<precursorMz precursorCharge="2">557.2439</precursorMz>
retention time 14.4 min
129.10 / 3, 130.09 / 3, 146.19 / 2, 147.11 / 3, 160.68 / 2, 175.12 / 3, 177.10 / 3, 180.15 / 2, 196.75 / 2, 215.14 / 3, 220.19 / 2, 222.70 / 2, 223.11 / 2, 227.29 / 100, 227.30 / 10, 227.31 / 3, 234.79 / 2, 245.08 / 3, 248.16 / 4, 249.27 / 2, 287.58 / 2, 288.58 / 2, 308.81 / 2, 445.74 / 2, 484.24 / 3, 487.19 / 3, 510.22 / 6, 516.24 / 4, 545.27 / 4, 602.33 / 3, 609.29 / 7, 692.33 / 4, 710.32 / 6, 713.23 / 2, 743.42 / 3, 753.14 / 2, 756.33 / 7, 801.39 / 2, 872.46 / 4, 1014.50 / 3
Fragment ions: 147.11 y1; 248.16 y2; 510.22 y4; 609.29 y5; 756.33 y6; 245.08 b2; 129.10 y1-H2O; 130.09 y1-NH3; 692.33 y6-CH4SO; 487.19 b4-H2O
Peptide matches:
#1 EDIM[Oxidation]VM[Oxidation]DTK, firm
PTMs: oxidation on M4 and oxidation on M6
Molecular formula: C44H76N10O19S2
Error: +0.3 ppm
Bonds covered: 6 of 8
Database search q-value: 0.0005
Species: Homo sapiens
Precursor neutral mass: 1112.473 Da
Residues whose order the peaks leave open: E1-D2, M6-D7

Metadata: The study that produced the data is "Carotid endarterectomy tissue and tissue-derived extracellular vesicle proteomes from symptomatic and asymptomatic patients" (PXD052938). organism=Homo sapiens. Digestion enzyme: trypsin. Acquisition: HCD on Orbitrap Exploris 480.